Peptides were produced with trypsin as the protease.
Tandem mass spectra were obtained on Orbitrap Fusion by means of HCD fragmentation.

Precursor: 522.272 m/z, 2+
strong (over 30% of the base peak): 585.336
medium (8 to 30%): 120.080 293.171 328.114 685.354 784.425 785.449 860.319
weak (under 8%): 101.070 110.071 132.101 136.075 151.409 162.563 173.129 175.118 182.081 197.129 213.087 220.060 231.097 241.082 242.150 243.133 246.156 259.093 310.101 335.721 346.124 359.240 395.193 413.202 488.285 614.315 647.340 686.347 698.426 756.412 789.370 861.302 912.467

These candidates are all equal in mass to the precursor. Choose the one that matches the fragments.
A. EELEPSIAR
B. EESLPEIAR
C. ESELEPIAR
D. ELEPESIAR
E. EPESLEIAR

Option B. A count of matched b and y ions gives 5 for A, 10 for B, 7 for C, 4 for D and 4 for E.

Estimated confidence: 0.99
Peak assignments:
- y1, 175.118
- a2, 231.097
- b2-H2O, 241.082
- internal EI, 243.133
- y2, 246.156
- b2, 259.093
- y5++, 293.171
- b3-H2O, 328.114
- b3, 346.124
- y3, 359.240
- y4, 488.285
- y5, 585.336
- y6, 698.426
- y7, 785.449